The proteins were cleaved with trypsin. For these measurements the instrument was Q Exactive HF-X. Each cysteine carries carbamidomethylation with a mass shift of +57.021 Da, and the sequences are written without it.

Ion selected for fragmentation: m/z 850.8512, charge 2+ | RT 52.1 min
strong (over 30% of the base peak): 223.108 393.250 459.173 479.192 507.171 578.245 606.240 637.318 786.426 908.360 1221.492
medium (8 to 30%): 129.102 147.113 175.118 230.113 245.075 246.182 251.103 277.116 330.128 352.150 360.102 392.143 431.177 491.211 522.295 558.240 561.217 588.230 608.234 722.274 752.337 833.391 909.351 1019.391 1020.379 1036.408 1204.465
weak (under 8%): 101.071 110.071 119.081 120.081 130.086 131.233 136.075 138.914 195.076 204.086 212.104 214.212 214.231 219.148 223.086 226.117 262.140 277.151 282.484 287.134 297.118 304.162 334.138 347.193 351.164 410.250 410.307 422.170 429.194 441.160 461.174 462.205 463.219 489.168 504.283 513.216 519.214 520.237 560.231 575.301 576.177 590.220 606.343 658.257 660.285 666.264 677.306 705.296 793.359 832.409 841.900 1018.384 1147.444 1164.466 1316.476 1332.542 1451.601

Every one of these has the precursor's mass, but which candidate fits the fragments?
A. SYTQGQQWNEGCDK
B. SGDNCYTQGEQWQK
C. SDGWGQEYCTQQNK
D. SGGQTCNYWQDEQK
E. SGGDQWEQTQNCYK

A, SYTQGQQWNEGCDK. Matched b and y ions: 12 for A, 1 for B, 1 for C, 2 for D and 1 for E.

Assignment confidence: firm
Assigned peaks: Imm-Q at 101.071, y1-H2O at 129.102, y1-NH3 at 130.086, Imm-Y at 136.075, y1 at 147.113, a2 at 223.108, b2 at 251.103, y2 at 262.140, int TQG at 287.134, b3-H2O at 334.138, b3 at 352.150, y3 at 422.170, y4 at 479.192, b5-H2O at 519.214, y5-H2O at 590.220, y5 at 608.234, y6 at 722.274, y7 at 908.360, y8-NH3 at 1019.391, y8 at 1036.408, y9-NH3 at 1147.444, y9 at 1164.466, y10-NH3 at 1204.465, y10 at 1221.492, y11-NH3 at 1332.542